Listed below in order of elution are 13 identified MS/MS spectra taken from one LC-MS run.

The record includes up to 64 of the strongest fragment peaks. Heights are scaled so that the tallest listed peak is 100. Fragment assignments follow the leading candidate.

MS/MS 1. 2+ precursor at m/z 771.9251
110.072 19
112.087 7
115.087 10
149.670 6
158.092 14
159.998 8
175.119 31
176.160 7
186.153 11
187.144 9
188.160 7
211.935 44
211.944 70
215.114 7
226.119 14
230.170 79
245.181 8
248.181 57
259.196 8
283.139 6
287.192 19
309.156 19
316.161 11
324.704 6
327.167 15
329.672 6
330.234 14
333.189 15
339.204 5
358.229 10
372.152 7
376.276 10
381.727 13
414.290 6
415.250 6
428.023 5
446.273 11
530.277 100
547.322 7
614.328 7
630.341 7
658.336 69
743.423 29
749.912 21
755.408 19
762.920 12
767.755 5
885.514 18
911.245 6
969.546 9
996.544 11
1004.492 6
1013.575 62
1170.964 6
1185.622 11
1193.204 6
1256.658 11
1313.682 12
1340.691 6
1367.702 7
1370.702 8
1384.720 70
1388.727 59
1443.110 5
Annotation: 530.277 -> b4, 230.170 -> intact tag, 658.336 -> b5, 1013.575 -> y9, 175.119 -> y1, 755.408 -> y7-NH3, 287.192 -> b1, 309.156 -> int PQT-H2O, 885.514 -> y8, 327.167 -> int PQT, 333.189 -> y3, 158.092 -> y1-NH3, 330.234 -> a2, 762.920 -> parent-H2O 2+, 316.161 -> y3-NH3, 1185.622 -> y11, 446.273 -> y4, 1256.658 -> y12, 358.229 -> b2, 259.196 -> a1, 547.322 -> y5, 630.341 -> a5, 372.152 -> int AGDQ, 112.087 -> imm. R-NH3, 215.114 -> y2-NH3, 415.250 -> b3, 339.204 -> int QLP
Proposed sequence: [TMT6plex]-GAGDQLPQTLTGR [confident, 99%]
Chemical formula: C62[13C]4H112N19[15N]O22
Calculated mass: 1541.8365 Da
Precursor mass error: -0.5 ppm
Observed mass: 1541.836 Da

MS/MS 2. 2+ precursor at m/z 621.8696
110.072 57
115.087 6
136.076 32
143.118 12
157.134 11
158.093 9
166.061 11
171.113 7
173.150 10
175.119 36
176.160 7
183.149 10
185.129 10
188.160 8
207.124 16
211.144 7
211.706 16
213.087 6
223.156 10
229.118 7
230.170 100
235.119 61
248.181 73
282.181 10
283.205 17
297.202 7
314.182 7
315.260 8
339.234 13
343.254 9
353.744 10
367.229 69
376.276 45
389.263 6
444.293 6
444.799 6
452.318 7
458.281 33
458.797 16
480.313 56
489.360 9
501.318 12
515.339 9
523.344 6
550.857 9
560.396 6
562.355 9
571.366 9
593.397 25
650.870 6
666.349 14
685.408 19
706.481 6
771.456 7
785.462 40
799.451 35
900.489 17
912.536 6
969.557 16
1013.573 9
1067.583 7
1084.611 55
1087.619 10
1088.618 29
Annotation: 230.170 -> intact tag, 785.462 -> y7, 175.119 -> y1, 799.451 -> b5, 458.281 -> b2, 685.408 -> b4, 900.489 -> y8, 969.557 -> b7, 571.366 -> b3, 158.093 -> y1-NH3, 343.254 -> b1, 315.260 -> a1, 314.182 -> y3-NH3, 771.456 -> a5, 912.536 -> b6, 444.293 -> y4
Proposed sequence: [TMT6plex]-LDLNNIGVR [confident, 99%]
Chemical formula: C51[13C]4H96N15[15N]O16
Calculated mass: 1241.7295 Da
Precursor mass error: -3.9 ppm
Taxon: Synechococcus elongatus
Observed mass: 1241.725 Da

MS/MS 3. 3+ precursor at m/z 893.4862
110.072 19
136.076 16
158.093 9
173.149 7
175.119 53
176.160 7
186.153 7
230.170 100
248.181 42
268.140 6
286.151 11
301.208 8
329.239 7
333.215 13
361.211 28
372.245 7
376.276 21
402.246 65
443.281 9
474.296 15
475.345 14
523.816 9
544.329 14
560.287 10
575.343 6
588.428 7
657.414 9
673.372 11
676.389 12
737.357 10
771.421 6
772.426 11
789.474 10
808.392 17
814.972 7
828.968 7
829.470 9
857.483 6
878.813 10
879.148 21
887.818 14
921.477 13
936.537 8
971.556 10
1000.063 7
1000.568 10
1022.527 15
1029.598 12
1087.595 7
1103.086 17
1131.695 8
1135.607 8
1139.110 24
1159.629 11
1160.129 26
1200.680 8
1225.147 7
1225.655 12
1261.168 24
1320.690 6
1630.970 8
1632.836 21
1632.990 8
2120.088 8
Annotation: 230.170 -> intact tag, 402.246 -> y3, 175.119 -> y1, 361.211 -> b1, 1160.129 -> y21 2+ isotope, 1139.110 -> b19 2+, 1632.836 -> y15, 808.392 -> y7, 1103.086 -> y20 2+, 136.076 -> imm. Y, 1022.527 -> y9, 474.296 -> b2, 887.818 -> parent-NH3 3+, 333.215 -> a1, 921.477 -> y8, 676.389 -> b4, 1029.598 -> b7-NH3, 772.426 -> b12 2+, 286.151 -> y2-NH3, 1159.629 -> y21 2+, 971.556 -> b16 2+, 1000.568 -> b17 2+ isotope, 789.474 -> b5, 737.357 -> y6, 829.470 -> b13 2+ isotope, 158.093 -> y1-NH3, 523.816 -> b7 2+, 1135.607 -> y10, 1000.063 -> b17 2+, 828.968 -> b13 2+, 1320.690 -> y12, 575.343 -> b3
Proposed sequence: [TMT6plex]-MITTLTRPSQGQITIAGYDVQR [confident, 99%]
Chemical formula: C113[13C]4H197N32[15N]O36S
Calculated mass: 2677.4424 Da
Precursor mass error: -2.1 ppm
Taxon: Synechococcus elongatus
Observed mass: 2677.437 Da

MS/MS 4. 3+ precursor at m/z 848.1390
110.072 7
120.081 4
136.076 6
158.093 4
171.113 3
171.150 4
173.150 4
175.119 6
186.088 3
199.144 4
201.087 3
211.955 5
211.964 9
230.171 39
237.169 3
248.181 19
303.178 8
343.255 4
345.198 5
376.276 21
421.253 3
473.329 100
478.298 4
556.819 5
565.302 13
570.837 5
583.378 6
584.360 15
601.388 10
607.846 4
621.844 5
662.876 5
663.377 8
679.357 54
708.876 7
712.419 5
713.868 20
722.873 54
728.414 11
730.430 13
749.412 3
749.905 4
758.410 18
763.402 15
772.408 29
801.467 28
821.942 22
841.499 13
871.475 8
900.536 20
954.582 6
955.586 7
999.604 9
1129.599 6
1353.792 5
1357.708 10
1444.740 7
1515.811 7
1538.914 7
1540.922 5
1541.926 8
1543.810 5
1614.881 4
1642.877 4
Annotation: 473.329 -> y2, 722.873 -> b11 2+, 679.357 -> b10 2+, 230.171 -> intact tag, 772.408 -> b12 2+, 801.467 -> y5, 821.942 -> b13 2+, 376.276 -> y1, 713.868 -> b11-H2O 2+, 900.536 -> y6, 763.402 -> b12-H2O 2+, 584.360 -> y3-NH3, 730.430 -> y4, 565.302 -> b8 2+, 1357.708 -> b10, 601.388 -> y3, 999.604 -> y7, 871.475 -> b14 2+, 1515.811 -> a12, 1444.740 -> b11, 583.378 -> y3-H2O, 1129.599 -> b8, 1543.810 -> b12, 621.844 -> b9 2+, 712.419 -> y4-H2O, 345.198 -> b1, 1614.881 -> a13, 199.144 -> int VV, 171.150 -> int VV-CO, 1642.877 -> b13, 171.113 -> int IG, 237.169 -> y2 2+, 201.087 -> int AE
Proposed sequence: [TMT6plex]-DRGWTIGNLDSVVVAEQPK[TMT6plex] [confident, 99%]
Chemical formula: C107[13C]8H186N28[15N]2O34
Calculated mass: 2541.3957 Da
Precursor mass error: -0.2 ppm
Taxon: Synechococcus elongatus
Observed mass: 2541.395 Da

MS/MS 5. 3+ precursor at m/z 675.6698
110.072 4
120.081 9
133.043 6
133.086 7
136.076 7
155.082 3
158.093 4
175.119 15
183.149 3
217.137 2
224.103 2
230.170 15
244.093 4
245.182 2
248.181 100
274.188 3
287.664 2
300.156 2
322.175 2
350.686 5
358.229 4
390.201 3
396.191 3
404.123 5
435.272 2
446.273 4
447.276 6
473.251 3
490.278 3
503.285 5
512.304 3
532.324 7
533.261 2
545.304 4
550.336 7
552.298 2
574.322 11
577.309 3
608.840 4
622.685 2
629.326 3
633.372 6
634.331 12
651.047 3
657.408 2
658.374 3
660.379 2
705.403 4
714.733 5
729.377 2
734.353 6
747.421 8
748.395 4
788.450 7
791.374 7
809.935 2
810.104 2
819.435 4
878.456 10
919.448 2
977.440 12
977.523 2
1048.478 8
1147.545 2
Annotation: 175.119 -> y1, 230.170 -> intact tag, 634.331 -> y6, 977.440 -> b7, 574.322 -> b3, 878.456 -> y8, 120.081 -> imm. F, 1048.478 -> b8, 747.421 -> y7, 791.374 -> b5, 133.043 -> imm. C(cam), 734.353 -> b4, 503.285 -> b2, 404.123 -> int C[Carbamidomethyl]GAD, 244.093 -> int GAD, 158.093 -> y1-NH3, 473.251 -> y4-NH3, 490.278 -> y4, 390.201 -> b1, 577.309 -> y5, 1147.545 -> b9, 977.523 -> y9
Proposed sequence: [TMT6plex]-C[Carbamidomethyl]IAC[Carbamidomethyl]GADAVMIGSPFAR [confident, 99%]
Chemical formula: C83[13C]4H142N23[15N]O25S3
Calculated mass: 2023.9845 Da
Precursor mass error: +1.5 ppm
Observed mass: 2023.988 Da

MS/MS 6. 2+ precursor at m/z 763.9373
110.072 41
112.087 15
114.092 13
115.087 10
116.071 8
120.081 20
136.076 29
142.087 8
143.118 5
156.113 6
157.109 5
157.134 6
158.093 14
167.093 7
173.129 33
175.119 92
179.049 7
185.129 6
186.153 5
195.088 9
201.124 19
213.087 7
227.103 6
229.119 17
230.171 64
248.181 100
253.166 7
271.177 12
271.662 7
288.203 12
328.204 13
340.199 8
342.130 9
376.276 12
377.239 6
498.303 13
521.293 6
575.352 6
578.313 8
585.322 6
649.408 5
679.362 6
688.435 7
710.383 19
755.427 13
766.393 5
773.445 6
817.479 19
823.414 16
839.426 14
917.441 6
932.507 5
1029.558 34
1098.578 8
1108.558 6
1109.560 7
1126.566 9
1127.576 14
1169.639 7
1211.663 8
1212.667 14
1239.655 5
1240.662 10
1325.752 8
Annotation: 175.119 -> y1, 1029.558 -> y9, 201.124 -> a2, 710.383 -> b6, 817.479 -> y7, 229.119 -> b2, 112.087 -> imm. R-NH3, 839.426 -> b7, 158.093 -> y1-NH3, 498.303 -> b4, 114.092 -> a1, 271.177 -> y2-NH3, 288.203 -> y2, 342.130 -> int PDE, 1126.566 -> b10, 1211.663 -> a11, 142.087 -> b1, 1098.578 -> a10, 688.435 -> y6, 1109.560 -> b10-H2O isotope, 575.352 -> y5, 1108.558 -> b10-H2O, 1239.655 -> b11, 157.109 -> y1-H2O, 932.507 -> y8
Proposed sequence: [Acetyl]-VSIRPDEISSIIR [fairly confident, 90%]
Chemical formula: C66H115N19O22
Calculated mass: 1525.8464 Da
Precursor mass error: +8.9 ppm
Observed mass: 1525.860 Da

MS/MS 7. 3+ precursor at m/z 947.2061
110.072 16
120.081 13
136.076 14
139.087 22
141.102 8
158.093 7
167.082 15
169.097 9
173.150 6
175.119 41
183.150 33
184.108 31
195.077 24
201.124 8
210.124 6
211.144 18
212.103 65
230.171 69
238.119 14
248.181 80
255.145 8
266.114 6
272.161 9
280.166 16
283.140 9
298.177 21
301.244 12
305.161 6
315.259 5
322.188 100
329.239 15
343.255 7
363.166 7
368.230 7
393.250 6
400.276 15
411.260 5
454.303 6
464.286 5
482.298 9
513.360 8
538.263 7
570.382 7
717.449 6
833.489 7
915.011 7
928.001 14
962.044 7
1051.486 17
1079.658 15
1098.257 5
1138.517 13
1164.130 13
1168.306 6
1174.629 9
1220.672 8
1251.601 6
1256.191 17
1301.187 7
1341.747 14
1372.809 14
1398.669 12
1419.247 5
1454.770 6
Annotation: 230.171 -> intact tag, 175.119 -> y1, 1256.191 -> y24 2+, 329.239 -> b1, 400.276 -> b2, 1079.658 -> y10, 1372.809 -> y13-NH3, 136.076 -> imm. Y, 1164.130 -> y22 2+, 120.081 -> imm. F, 301.244 -> a1, 1174.629 -> b10, 1220.672 -> y23 2+, 513.360 -> b3, 833.489 -> y15 2+, 962.044 -> y18 2+, 368.230 -> y3-NH3, 570.382 -> b4, 158.093 -> y1-NH3, 717.449 -> b5
Proposed sequence: [TMT6plex]-VALGFAEAGEYLPGRPLQVVGTPLR [fairly confident, 90%]
Chemical formula: C128[13C]4H212N33[15N]O35
Calculated mass: 2838.5959 Da
Precursor mass error: +0.2 ppm
Observed mass: 2838.596 Da

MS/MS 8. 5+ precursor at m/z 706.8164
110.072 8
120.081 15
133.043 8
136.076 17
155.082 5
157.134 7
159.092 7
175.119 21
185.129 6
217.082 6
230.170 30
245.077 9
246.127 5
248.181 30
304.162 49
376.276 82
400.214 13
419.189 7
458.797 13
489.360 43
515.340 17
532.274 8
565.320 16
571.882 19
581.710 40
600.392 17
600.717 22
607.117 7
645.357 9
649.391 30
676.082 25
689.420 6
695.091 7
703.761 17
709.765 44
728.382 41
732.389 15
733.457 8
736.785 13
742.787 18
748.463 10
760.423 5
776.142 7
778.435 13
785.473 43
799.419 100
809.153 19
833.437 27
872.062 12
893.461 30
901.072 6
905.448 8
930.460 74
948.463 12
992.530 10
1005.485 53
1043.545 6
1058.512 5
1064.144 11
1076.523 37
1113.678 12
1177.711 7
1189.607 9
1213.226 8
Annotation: 376.276 -> y1, 709.765 -> b13 3+, 785.473 -> b15 3+, 489.360 -> y2, 581.710 -> b9 3+, 649.391 -> y3, 230.170 -> intact tag, 893.461 -> y5, 676.082 -> b12 3+, 600.717 -> b10 3+, 571.882 -> b6 2+, 809.153 -> b16 3+, 742.787 -> b14 3+, 600.392 -> b7 2+, 515.340 -> b5 2+, 778.435 -> y4, 458.797 -> b4 2+, 872.062 -> b9 2+, 1113.678 -> b14 2+, 1064.144 -> b13 2+, 992.530 -> y6, 245.077 -> int DE, 133.043 -> imm. C(cam), 1213.226 -> b16 2+, 157.134 -> int AL-CO, 159.092 -> imm. W, 1177.711 -> b15 2+, 185.129 -> int AL, 217.082 -> int DE-CO, 155.082 -> int GP, 760.423 -> y4-H2O
Proposed sequence: [TMT6plex]-K[TMT6plex]VTEILGWK[TMT6plex]GPETVQALVDEC[Carbamidomethyl]IK[TMT6plex] [confident, 99%]
Chemical formula: C149[13C]16H273N33[15N]4O44S
Calculated mass: 3529.0401 Da
Precursor mass error: +1.6 ppm
Taxon: Synechococcus elongatus
Observed mass: 3529.046 Da
Probable co-eluting peptide: [TMT6plex]-YATYAMLAGDTSILDER [z=3] - 175.119 -> y1, 304.162 -> y2, 419.189 -> y3, 532.274 -> y4, 565.320 -> b3, 645.357 -> y5, 728.382 -> b4, 732.389 -> y6, 799.419 -> b5, 833.437 -> y7, 930.460 -> b6, 948.463 -> y8, 1005.485 -> y9, 1043.545 -> b7, 1076.523 -> y10, 1189.607 -> y11

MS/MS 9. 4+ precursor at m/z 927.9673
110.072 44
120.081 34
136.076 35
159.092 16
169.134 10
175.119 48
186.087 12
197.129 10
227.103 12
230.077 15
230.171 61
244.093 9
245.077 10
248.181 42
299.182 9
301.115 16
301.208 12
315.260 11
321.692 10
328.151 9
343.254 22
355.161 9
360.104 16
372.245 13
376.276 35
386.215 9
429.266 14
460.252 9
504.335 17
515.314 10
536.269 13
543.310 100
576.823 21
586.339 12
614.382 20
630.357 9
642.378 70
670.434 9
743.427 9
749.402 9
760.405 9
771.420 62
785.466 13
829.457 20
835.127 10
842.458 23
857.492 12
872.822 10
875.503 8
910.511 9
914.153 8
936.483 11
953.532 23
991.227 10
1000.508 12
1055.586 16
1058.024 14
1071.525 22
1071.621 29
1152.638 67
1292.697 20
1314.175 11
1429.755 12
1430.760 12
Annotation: 543.310 -> b4, 642.378 -> b5, 1152.638 -> y12, 771.420 -> b6, 230.171 -> intact tag, 175.119 -> y1, 110.072 -> imm. H, 120.081 -> imm. F, 842.458 -> b7, 1071.525 -> b9, 576.823 -> y12 2+, 1292.697 -> y14-CH4SO, 614.382 -> a5, 360.104 -> int DED, 1055.586 -> y11, 301.115 -> int AND, 230.077 -> int ND, 429.266 -> b3, 372.245 -> b2, 186.087 -> int AN, 301.208 -> b1, 1430.760 -> y15-CH4SO isotope, 1429.755 -> y15-CH4SO, 857.492 -> y9, 245.077 -> int DE, 515.314 -> a4, 460.252 -> y4, 630.357 -> y6, 743.427 -> a6
Proposed sequence: [TMT6plex]-AAGNVEANDVDEDFLLALEHGM[Oxidation]PPTGGLGIGIDR [fairly confident, 90%]
Chemical formula: C157[13C]4H255N42[15N]O55S
Calculated mass: 3707.8304 Da
Precursor mass error: +2.6 ppm
Taxon: Synechococcus elongatus
Observed mass: 3707.840 Da

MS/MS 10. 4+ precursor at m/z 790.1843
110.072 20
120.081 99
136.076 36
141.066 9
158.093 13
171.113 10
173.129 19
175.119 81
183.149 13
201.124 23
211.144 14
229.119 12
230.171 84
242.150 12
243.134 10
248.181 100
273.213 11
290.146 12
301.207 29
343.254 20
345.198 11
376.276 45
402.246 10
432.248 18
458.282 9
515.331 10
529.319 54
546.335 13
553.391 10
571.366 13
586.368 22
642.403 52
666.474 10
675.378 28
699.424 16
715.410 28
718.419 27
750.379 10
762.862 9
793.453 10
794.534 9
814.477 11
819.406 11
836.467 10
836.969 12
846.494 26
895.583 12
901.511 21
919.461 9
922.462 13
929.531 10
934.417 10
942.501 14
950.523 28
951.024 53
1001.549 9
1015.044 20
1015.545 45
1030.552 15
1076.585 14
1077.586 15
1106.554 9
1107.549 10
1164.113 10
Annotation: 120.081 -> imm. F, 230.171 -> intact tag, 175.119 -> y1, 951.024 -> b15 2+ isotope, 1015.545 -> b16 2+ isotope, 950.523 -> b15 2+, 715.410 -> y6, 846.494 -> b5, 586.368 -> y5, 901.511 -> y8, 1015.044 -> b16 2+, 699.424 -> b4, 1030.552 -> y9, 571.366 -> b3, 158.093 -> y1-NH3, 836.969 -> b13 2+ isotope, 814.477 -> y7, 345.198 -> b1, 1164.113 -> b19-NH3 2+, 402.246 -> y3, 515.331 -> y4, 836.467 -> b13 2+, 458.282 -> b2
Proposed sequence: [TMT6plex]-DLLQFVSDRPAISLDEVESVEAIVQR [confident, 99%]
Chemical formula: C136[13C]4H230N35[15N]O46
Calculated mass: 3156.6869 Da
Precursor mass error: +6.7 ppm
Observed mass: 3156.708 Da

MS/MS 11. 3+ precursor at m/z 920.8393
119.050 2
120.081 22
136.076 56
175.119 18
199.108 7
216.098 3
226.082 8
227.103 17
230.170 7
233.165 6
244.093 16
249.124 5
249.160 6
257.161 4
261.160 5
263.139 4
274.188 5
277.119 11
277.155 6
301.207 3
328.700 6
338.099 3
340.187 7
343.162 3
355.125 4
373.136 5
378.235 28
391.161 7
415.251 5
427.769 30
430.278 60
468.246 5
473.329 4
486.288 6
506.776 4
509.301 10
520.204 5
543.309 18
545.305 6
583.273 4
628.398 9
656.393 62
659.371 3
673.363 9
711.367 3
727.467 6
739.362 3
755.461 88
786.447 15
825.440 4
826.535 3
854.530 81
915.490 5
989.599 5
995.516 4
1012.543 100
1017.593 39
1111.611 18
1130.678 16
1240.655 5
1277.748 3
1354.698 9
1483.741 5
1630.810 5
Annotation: 1012.543 -> y9, 755.461 -> b6, 854.530 -> b7, 656.393 -> b5, 430.278 -> y4, 136.076 -> imm. Y, 1017.593 -> b8, 120.081 -> imm. F, 175.119 -> y1, 1111.611 -> y10, 543.309 -> b4, 227.103 -> int PE, 1130.678 -> b9, 244.093 -> int EN, 786.447 -> y7, 277.119 -> int FE, 673.363 -> y6, 1354.698 -> y12, 628.398 -> a5, 226.082 -> int EN-H2O, 391.161 -> int FEN, 230.170 -> intact tag, 199.108 -> int PE-CO, 340.187 -> int PEI, 277.155 -> int YL, 233.165 -> int LF-CO, 727.467 -> a6, 545.305 -> y5, 486.288 -> b3, 249.160 -> int YL-CO, 520.204 -> int FENE, 1483.741 -> y13, 915.490 -> y8, 1240.655 -> y11, 468.246 -> int PEIQ, 1630.810 -> y14, 373.136 -> int ENE, 249.124 -> int FE-CO, 274.188 -> y2, 415.251 -> b2, 261.160 -> int LF, 989.599 -> a8, 257.161 -> y2-NH3, 583.273 -> int PEIQD, 506.776 -> y9 2+, 355.125 -> int ENE-H2O, 995.516 -> y9-NH3, 263.139 -> int VY, 301.207 -> b1, 216.098 -> int EN-CO, 826.535 -> a7, 1277.748 -> b10, 343.162 -> int NEV
Proposed sequence: [TMT6plex]-ANAGLVVYLFENEVPEIQDGVVR [fairly confident, 90%]
Chemical formula: C122[13C]4H199N30[15N]O38
Calculated mass: 2759.4697 Da
Precursor mass error: +9.6 ppm
Observed mass: 2759.496 Da

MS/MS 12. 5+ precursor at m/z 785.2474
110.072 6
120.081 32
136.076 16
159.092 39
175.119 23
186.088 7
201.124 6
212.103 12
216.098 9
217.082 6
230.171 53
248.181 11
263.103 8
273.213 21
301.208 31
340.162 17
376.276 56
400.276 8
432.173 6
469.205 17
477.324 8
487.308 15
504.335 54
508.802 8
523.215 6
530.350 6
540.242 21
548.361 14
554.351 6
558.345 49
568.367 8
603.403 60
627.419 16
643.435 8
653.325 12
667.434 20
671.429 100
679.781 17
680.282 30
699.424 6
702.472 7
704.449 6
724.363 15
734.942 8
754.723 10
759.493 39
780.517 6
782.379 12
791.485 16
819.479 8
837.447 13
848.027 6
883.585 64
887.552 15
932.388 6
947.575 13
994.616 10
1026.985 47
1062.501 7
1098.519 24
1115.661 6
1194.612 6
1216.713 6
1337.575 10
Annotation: 671.429 -> b5, 883.585 -> b7, 603.403 -> y3, 376.276 -> y1, 504.335 -> y2, 230.171 -> intact tag, 558.345 -> b4, 159.092 -> imm. W, 759.493 -> y5, 540.242 -> int PNQEA, 340.162 -> int PNQ, 469.205 -> int PNQE, 887.552 -> y6, 487.308 -> b3, 653.325 -> int PNQEAI, 212.103 -> int PN, 216.098 -> int SQ, 643.435 -> a5, 702.472 -> y4, 186.088 -> int QG, 1216.713 -> y9, 217.082 -> int SE, 530.350 -> a4, 432.173 -> int SQTD, 1115.661 -> y8, 201.124 -> int IS
Proposed sequence: [TMT6plex]-SLGALIVPNQEAIALWASEQGISQTDLQGVVQK[TMT6plex] [fairly confident, 90%]
Chemical formula: C169[13C]8H291N43[15N]2O54
Calculated mass: 3921.1617 Da
Precursor mass error: +9.9 ppm
Observed mass: 3921.201 Da

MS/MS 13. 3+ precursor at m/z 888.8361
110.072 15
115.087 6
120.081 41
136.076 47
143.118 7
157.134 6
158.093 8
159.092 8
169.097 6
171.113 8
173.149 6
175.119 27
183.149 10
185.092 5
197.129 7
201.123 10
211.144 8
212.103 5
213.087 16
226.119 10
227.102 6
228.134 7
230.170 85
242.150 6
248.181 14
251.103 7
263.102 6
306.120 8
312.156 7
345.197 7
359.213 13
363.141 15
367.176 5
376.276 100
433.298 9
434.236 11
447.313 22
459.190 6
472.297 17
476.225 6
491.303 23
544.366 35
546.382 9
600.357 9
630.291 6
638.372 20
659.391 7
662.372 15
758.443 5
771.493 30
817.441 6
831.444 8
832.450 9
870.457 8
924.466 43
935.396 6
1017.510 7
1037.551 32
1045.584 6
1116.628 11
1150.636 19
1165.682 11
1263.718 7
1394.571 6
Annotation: 376.276 -> y1, 230.170 -> intact tag, 924.466 -> b6, 120.081 -> imm. F, 1037.551 -> b7, 771.493 -> y5, 447.313 -> y2, 1150.636 -> b8, 662.372 -> b4, 1165.682 -> y9-CH4SO, 546.382 -> y3, 312.156 -> int PDV, 1263.718 -> b9, 459.190 -> int PDVM[Oxidation]
Proposed sequence: [TMT6plex]-GFLDFDLLIATPDVM[Oxidation]PQVAK[TMT6plex] [fairly confident, 90%]
Chemical formula: C118[13C]8H200N24[15N]2O34S
Calculated mass: 2663.4650 Da
Precursor mass error: +8.0 ppm
Observed mass: 2663.486 Da

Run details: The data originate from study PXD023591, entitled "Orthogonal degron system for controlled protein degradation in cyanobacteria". Organism(s): Synechococcus elongatus PCC 7942 = FACHB-805. Acetone precipitation, TFE-assisted reduction/alkylation, trypsin/LysC digestion, C18 StageTip cleanup, TMT labelling and pooling; nanoLC C18 125-min gradient on Q Exactive HF-X, top-15 HCD DDA. The sample: strain: PCC 7942; method: TMT labelling, nanoLC-MS/MS Q Exactive HF-X, HCD DDA; mixed conditions: uninduced, 2 h induced, 4 h induced degron system (3 replicates each). Protease: trypsin.